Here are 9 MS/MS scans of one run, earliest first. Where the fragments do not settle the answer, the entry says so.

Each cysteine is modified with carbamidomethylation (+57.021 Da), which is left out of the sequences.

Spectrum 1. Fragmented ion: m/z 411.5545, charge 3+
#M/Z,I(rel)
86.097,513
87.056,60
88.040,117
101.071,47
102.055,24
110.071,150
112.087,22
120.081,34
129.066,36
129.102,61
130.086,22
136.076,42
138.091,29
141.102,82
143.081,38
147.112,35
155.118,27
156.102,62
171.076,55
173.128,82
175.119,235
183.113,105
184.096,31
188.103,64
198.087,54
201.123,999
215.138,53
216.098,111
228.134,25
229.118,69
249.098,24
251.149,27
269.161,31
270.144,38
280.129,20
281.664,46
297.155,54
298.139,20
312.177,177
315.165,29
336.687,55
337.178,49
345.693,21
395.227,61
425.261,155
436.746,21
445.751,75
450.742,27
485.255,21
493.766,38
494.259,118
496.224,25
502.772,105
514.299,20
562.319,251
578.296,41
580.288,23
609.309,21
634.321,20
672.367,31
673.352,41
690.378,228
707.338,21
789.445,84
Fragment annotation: y_1 +R 175.119, y_2 +H 312.177, y_3 +L 425.261, y_4 +H 562.319, y_4^2 281.664, y_5 +Q 690.378, y_5^2 345.693, y_6 +V 789.445, y_6^2 395.227, y_7^2 +T 445.751, y_8^2 +N 502.772, b_2 +DL 229.118, y_5-17 673.352, y_5-17^2 337.178, y_7-18^2 436.746, y_8-18^2 493.766, y_8-17^2 494.259, a_1 88.040, a_2 201.123, a_3 315.165, int(NT-28) 188.103, int(NT-18) 198.087, int(NT) 216.098, int(LN) 228.134, int(HL) 251.149, L/I immonium 86.097, N immonium 87.056, Q immonium 101.071, H immonium 110.071, R-17 immonium 112.087
Possible peptides:
#1 DLNTVQHLHR, secure, 99%

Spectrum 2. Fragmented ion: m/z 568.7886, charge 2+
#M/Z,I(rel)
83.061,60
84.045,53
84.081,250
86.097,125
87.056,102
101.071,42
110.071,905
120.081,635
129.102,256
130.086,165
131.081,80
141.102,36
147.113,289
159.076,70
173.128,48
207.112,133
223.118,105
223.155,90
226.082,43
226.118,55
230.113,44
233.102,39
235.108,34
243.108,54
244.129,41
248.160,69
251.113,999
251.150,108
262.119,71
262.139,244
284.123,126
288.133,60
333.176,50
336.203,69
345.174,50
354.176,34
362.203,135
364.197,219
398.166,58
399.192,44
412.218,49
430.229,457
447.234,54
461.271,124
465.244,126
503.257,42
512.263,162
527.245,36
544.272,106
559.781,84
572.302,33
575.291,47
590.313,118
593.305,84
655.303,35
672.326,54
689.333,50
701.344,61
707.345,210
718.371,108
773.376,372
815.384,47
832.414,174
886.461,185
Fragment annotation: y_1 +K 147.113, y_2 +D 262.139, y_3 +A 333.176, y_4 +P 430.229, y_5 +N 544.272, y_6 +Q 672.326, y_7 +T 773.376, y_8 +L 886.461, y_9^2 +H 512.263, b_2 +(+42.01)-AH 251.113, b_3 +L 364.197, b_4 +T 465.244, b_5 +Q 593.305, b_6 +N 707.345, b_6^2 354.176, y_1-18 129.102, y_1-17 130.086, y_2-18 244.129, y_4-18 412.218, y_5-17 527.245, y_6-17 655.303, y_9-18^2 503.257, b_2-18 233.102, b_4-18 447.234, b_5-18 575.291, b_6-18 689.333, b_6-18^2 345.174, a_2 223.118, a_3 336.203, precursor-18^2 559.781, int(HL-28) 223.155, int(TQ) 230.113, int(QN) 243.108, int(HL) 251.150, int(PAD) 284.123, int(NPAD) 398.166, Q-17 immonium 84.045, K-17 immonium 84.081, L/I immonium 86.097, N immonium 87.056, Q immonium 101.071, H immonium 110.071
Possible peptides:
#1 (+42.01)-AHLTQNPADK, secure, 99%

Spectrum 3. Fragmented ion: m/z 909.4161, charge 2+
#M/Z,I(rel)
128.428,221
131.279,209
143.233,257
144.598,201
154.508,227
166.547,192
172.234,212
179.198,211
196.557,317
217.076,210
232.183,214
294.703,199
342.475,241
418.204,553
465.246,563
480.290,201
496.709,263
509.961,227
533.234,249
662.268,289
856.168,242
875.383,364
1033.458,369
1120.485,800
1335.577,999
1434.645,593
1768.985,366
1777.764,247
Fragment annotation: y_4 418.204, y_5 +D 533.234, y_6 +E 662.268, y_8 +NV 875.383, y_10 +SA 1033.458, y_11 +S 1120.485, y_13 +SQ 1335.577, y_14 +V 1434.645, b_6-18 465.246
Possible peptides:
#1 GPAGTVSQSSANVEDGEGR, probable, 90%

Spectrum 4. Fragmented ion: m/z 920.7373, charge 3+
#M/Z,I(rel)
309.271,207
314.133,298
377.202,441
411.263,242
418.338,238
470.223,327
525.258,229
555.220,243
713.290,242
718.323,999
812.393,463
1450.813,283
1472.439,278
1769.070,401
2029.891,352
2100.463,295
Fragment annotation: y_3 +KTE 377.202, y_6 +PDE 718.323, b_3 +DPT 314.133, b_7 812.393, int(PDEK) 470.223
Possible peptides:
#1 DPTKPICPEQMSNDAETQPDEKTE, uncertain, 60%
#2 something unlisted, uncertain, 40%

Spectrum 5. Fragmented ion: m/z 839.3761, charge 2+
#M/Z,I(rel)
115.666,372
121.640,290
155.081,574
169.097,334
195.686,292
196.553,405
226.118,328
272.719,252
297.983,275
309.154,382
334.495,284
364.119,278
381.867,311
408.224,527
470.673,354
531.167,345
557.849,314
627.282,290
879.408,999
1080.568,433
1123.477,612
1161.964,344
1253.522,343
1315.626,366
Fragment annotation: y_7 879.408, y_9 +DE 1123.477, b_2 +GP 155.081, b_3 +A 226.118, b_4-18 309.154, b_5-18 408.224
Possible peptides:
#1 GPATVEDEPTEFEEK, probable, 90%

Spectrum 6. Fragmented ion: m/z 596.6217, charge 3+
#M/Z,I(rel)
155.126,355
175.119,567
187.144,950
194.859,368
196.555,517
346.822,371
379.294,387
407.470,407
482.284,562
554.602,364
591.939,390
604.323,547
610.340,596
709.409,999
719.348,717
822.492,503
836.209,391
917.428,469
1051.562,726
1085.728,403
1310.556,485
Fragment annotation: y_1 +R 175.119, y_4 +HGL 482.284, y_5 +Q 610.340, y_6 +V 709.409, y_7 +L 822.492, y_9 +ND 1051.562
Possible peptides:
#1 FSDCNLNDLVQHGLR, probable, 90%

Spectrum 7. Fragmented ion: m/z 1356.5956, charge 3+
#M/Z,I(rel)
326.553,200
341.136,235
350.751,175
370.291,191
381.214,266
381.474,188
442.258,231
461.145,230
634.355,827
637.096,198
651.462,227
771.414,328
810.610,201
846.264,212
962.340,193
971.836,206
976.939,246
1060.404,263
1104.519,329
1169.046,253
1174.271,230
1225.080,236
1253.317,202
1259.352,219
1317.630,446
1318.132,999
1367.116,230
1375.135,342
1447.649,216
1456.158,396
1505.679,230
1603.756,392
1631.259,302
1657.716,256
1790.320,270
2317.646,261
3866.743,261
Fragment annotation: y_3 +YAK 381.214, y_6 +PGV 634.355, y_7 +H 771.414, y_17^2 976.939, y_20^2 +GVV 1104.519, y_22^2 +LQ 1225.080, y_24^2 +GE 1318.132, y_25^2 +N 1375.135, y_30^2 1631.259, b_11 1060.404, b_9-18 846.264, int(CQGD) 461.145
Possible peptides:
#1 DSCQGDSGGPVVCNGELQGVVSWGYGCAERDHPGVYAK, probable, 90%

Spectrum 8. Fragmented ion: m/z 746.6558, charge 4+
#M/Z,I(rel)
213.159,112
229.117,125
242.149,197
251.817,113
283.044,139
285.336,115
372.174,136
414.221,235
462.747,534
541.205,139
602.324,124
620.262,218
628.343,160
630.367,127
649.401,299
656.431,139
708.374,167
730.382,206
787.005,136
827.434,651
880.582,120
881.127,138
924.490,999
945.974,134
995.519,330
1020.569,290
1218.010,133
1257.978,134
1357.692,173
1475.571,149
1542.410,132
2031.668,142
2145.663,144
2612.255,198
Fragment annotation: y_5 602.324, y_6 +Q 730.382, y_7 +P 827.434, y_7^2 414.221, y_8 +P 924.490, y_8^2 462.747, y_9 +A 995.519, b_3 +AAV 242.149, int(LV) 213.159, int(EV) 229.117, int(IEE) 372.174, int(PNKPLV) 649.401
Possible peptides:
#1 AAVAWEPNKPLVIEEIEVAPPQANELR, uncertain, 60%
#2 something unlisted, uncertain, 40%

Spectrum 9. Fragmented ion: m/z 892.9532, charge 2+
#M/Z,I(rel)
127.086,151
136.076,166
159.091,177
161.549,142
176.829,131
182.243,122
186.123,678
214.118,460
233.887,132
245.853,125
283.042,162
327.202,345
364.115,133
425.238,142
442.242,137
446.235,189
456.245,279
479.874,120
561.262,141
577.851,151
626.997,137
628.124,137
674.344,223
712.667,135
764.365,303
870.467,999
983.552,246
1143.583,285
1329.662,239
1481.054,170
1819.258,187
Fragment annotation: y_4 446.235, y_5 +D 561.262, y_6 +I 674.344, y_8 +PV 870.467, y_9 +L 983.552, y_10 +C 1143.583, y_11 +W 1329.662, b_2 +NV 214.118, b_3 +L 327.202, b_4 +E 456.245, a_2 186.123, int(PVID) 425.238, W immonium 159.091
Possible peptides:
#1 NVLEWCLPVIDANNK, secure, 99%

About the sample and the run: Sample organism: Sparus aurata. Digestion protease: trypsin. The instrument in this experiment was Q Exactive.